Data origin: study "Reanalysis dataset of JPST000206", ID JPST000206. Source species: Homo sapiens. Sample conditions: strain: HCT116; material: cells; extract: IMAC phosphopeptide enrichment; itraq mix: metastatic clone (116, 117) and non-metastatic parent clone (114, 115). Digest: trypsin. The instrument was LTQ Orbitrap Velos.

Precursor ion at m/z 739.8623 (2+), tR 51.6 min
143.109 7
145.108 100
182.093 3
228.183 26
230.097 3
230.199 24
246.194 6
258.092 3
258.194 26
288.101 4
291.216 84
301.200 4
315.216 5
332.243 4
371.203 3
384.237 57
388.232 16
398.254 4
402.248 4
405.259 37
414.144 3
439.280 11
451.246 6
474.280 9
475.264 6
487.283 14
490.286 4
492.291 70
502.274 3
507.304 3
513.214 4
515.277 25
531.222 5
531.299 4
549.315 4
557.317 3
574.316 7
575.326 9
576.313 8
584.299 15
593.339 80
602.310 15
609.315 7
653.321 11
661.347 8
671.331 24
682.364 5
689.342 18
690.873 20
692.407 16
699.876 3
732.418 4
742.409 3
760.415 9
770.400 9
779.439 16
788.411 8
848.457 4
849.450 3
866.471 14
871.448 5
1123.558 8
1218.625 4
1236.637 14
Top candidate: (itraq4)-IGS(ph)MSSVTSNK(itraq4)
Conf.: very strong, 98%
Chemical formula: C52[13C]6H104N15[15N]2O23PS
Theoretical neutral mass: 1477.7091 Da
Mass error: +0.6 ppm
Share of listed intensity explained: 72%
From protein: Protein ITPRID2 (ITPRID2, P28290)
Organism: Homo sapiens
Neutral mass: 1477.710 Da
Fragment assignments:
y1: 291.216
y2: 405.259
y3: 492.291
y4: 593.339
y5: 692.407
y6: 779.439
y7: 866.471
b1: 258.194
b2: 315.216
y2-NH3: 388.232
y3-H2O: 474.280
y3-NH3: 475.264
y4-H2O: 575.326
y4-NH3: 576.313
y7-H2O: 848.457
y7-NH3: 849.450
y10-H3PO4: 1123.558
b3-H3PO4: 384.237
b4-H3PO4: 515.277
b5-H3PO4: 602.310
b6-H3PO4: 689.342
b7-H3PO4: 788.411
a1: 230.199
precursor-H3PO4++: 690.873
whole tag: 145.108